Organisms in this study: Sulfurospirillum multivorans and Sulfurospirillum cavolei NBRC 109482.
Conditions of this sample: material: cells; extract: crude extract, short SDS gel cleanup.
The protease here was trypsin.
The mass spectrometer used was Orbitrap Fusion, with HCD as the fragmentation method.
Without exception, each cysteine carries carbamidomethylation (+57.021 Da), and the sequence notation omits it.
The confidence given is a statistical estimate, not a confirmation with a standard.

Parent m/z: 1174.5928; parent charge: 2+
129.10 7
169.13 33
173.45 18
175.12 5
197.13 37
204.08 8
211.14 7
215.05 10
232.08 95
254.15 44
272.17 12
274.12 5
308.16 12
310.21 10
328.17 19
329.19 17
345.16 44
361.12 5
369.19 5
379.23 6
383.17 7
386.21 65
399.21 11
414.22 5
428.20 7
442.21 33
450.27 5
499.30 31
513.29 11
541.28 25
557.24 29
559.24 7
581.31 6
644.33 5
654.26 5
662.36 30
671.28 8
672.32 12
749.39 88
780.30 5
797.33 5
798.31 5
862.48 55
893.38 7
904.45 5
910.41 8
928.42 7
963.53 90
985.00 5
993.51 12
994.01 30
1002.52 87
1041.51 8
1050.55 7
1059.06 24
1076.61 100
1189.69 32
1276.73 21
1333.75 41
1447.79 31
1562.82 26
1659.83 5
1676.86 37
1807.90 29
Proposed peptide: ACLPVMNDNGSILTLSYLGGPR
Probability: 0.99
Not ruled out: none close
Modified residues: only the fixed ones; Precursor mass error: +2.0 ppm; Backbone bonds with an ion: 20 of 21; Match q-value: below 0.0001; Taxon: Sulfurospirillum multivorans; Precursor neutral mass: 2347.171 Da; Order taken from the database: A1-C2
Matched peaks:
- y1, 175.12
- y2, 272.17
- y3, 329.19
- y4, 386.21
- y5, 499.30
- y6, 662.36
- y7, 749.39
- y8, 862.48
- y9, 963.53
- y10, 1076.61
- y11, 1189.69
- y12, 1276.73
- y13, 1333.75
- y14, 1447.79
- y15, 1562.82
- y16, 1676.86
- y17, 1807.90
- y17^2+, 904.45
- y19^2+, 1002.52
- y20^2+, 1059.06
- b2, 232.08
- b3, 345.16
- b4, 442.21
- b5, 541.28
- b6, 672.32
- y4-NH3, 369.19
- y16-NH3, 1659.83
- y19-H2O^2+, 993.51
- y19-NH3^2+, 994.01
- y20-NH3^2+, 1050.55
- a2, 204.08
- a4, 414.22
- a5, 513.29
- a6, 644.33
- internal-PV-CO, 169.13
- internal-PV, 197.13
- internal-LP, 211.14
- internal-CL, 274.12
- internal-LPV, 310.21
- internal-PVM, 328.17
- internal-MND, 361.12
- internal-PVMND, 557.24
- internal-PVMNDN, 671.28